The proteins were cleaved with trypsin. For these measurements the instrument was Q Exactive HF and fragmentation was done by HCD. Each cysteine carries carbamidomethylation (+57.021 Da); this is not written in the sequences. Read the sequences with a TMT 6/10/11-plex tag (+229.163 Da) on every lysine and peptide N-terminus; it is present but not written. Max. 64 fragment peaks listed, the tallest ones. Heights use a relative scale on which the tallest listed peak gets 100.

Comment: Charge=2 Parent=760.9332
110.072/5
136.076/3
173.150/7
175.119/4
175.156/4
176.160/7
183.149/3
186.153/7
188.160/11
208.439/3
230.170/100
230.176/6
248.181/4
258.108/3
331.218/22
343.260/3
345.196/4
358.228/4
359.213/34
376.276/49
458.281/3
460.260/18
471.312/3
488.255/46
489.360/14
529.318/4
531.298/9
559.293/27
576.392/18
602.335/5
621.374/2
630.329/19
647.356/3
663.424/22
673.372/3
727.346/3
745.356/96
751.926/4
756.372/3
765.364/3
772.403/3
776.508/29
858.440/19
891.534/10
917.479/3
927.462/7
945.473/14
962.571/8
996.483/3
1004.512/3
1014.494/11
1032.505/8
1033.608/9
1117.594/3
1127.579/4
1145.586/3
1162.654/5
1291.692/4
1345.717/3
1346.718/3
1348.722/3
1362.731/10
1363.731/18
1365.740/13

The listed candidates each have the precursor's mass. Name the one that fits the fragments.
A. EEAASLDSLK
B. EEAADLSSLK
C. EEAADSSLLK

B
b and y ions matched in the spectrum: 14 for A, 18 for B and 14 for C.

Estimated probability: 0.99
Ion assignments: {"tag ion": 230.170, "internal-AAD": 258.108, "a1": 331.218, "b1": 359.213, "y1": 376.276, "a2": 460.260, "b2": 488.255, "y2": 489.360, "a3": 531.298, "b3": 559.293, "y3": 576.392, "a4": 602.335, "b4": 630.329, "y4": 663.424, "b5-H2O": 727.346, "b5": 745.356, "precursor-H2O^2": 751.926, "y5": 776.508, "b6": 858.440, "y6": 891.534, "a7": 917.479, "b7-H2O": 927.462, "b7": 945.473, "y7": 962.571, "a8": 1004.512, "b8-H2O": 1014.494, "b8": 1032.505, "y8": 1033.608, "a9": 1117.594, "b9-H2O": 1127.579, "b9": 1145.586, "y9": 1162.654}